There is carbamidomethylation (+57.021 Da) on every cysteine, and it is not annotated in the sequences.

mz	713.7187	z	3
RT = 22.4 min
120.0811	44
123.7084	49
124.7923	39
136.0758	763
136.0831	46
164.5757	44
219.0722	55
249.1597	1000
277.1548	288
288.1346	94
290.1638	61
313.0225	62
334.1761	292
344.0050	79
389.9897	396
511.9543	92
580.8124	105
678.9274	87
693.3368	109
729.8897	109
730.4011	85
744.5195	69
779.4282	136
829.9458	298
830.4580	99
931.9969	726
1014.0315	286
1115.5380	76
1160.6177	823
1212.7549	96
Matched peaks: 249.1597: a2, 1160.6177: y10, 136.0758: imm Y, 931.9969: y17++, 829.9458: y15++, 334.1761: b3, 277.1548: b2, 779.4282: y14++, 693.3368: y6, 729.8897: y13++, 580.8124: y10++, 120.0811: imm F
Assignment: LYGFTVANIPEKIEQTSTK
P(correct): 0.90
Precursor mass error: +3.9 ppm
Intensity explained: 72%
Source protein: Speriolin-like protein (SPATC1L, Q9H0A9)
Residues: 218-236

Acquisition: The sample was prepared from Homo sapiens. Protein cleavage by trypsin. Fragmentation was carried out by HCD.